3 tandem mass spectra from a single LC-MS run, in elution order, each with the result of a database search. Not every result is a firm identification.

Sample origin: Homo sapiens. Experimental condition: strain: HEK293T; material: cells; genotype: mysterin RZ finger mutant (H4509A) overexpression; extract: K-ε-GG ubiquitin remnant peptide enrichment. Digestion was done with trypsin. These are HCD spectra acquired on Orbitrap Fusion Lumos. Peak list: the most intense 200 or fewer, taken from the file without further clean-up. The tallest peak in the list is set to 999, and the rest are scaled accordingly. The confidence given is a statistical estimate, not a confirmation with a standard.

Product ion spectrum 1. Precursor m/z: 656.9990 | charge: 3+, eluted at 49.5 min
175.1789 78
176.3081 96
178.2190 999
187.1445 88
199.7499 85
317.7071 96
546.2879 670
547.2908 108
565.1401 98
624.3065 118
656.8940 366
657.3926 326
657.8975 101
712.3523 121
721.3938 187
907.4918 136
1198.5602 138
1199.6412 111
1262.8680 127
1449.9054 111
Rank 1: ILDHLEVSC[+57.0215]NK[+114.0429]PSTNK - 0.60
Peak identities: 546.2879 = y5, 721.3938 = b6, 907.4918 = b8, 712.3523 = b11++, 547.2908 = y5 13C

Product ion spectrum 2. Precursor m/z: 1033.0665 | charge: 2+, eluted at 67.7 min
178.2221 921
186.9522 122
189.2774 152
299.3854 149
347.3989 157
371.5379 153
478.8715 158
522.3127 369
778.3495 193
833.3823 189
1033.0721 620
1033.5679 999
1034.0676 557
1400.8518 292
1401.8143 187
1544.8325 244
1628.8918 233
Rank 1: GHLENNPALEK[+114.0429]LLPHIR - 0.90
Peak identities: 1033.5679 = precursor++ 13C, 1033.0721 = precursor++, 1034.0676 = precursor++ 13C2, 522.3127 = y4, 1400.8518 = y11, 1628.8918 = y13, 833.3823 = b8

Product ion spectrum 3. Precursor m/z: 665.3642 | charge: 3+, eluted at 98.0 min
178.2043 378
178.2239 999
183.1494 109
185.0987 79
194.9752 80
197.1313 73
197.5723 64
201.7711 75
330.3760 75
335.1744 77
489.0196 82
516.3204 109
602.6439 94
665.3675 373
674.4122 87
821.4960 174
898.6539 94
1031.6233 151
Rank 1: TQK[+114.0429]TDQFPLFLIIMGK - 0.60
Peak identities: 665.3675 = precursor+++, 821.4960 = y7, 1031.6233 = y9, 516.3204 = y9++, 335.1744 = y3